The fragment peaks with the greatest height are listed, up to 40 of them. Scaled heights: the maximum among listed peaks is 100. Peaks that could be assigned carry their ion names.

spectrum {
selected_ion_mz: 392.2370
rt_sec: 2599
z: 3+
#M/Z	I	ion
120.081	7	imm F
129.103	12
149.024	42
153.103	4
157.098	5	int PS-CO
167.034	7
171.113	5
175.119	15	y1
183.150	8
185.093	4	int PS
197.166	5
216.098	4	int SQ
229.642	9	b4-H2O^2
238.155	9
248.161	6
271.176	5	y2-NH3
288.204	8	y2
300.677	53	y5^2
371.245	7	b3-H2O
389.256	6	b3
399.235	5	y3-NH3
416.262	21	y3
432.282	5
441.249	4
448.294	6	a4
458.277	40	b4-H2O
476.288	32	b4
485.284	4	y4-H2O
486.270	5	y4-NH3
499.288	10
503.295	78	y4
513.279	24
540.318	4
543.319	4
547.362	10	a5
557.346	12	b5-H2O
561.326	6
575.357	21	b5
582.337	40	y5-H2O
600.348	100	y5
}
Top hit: KLFSVPSQLR
Posterior probability: 0.99
Molecular formula: C54H91N15O14
Calculated mass: 1173.6870 Da
Explained intensity: 76%
Neutral mass: 1173.689 Da
Stretches of unproven order: K1-F3

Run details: The specimen is from Homo sapiens. Proteins were proteolysed with trypsin. Spectra were acquired by HCD fragmentation.